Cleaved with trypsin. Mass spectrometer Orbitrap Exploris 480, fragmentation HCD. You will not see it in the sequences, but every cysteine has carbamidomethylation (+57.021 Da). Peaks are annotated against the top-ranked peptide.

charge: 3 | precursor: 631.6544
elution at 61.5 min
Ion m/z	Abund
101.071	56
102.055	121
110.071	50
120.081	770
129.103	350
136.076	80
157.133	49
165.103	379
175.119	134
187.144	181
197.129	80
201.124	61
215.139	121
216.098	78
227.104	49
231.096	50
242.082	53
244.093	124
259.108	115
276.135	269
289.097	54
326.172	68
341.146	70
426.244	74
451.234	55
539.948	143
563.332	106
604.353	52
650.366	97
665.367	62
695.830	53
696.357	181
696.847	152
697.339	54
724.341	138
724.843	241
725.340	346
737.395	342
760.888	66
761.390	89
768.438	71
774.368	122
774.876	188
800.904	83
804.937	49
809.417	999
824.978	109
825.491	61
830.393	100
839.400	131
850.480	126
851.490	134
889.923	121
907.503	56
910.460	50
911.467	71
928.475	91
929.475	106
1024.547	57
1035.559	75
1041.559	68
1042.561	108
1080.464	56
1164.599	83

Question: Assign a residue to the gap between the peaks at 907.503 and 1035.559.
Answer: The spacing of 128.056 matches glutamine (Q), whose residue mass is 128.059.

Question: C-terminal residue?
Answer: R = arginine.

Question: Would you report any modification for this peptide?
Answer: Negative.

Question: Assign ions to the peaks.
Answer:
175.119 y1 +R
451.234 y3 +FE
665.367 y5 +TI
907.503 y7 +NK
1035.559 y8 +Q
1164.599 y9 +E
760.888 y12^2 +ENL
809.417 y13^2 +P
539.948 y13^3
276.135 b2 +FQ
800.904 y13-NH3^2
259.108 b2-NH3
341.146 int(PEN)
101.071 imm Q
102.055 imm E
120.081 imm F
761.390 y12^2 13C

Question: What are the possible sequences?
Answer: FQPENLEQNKTIFER 99%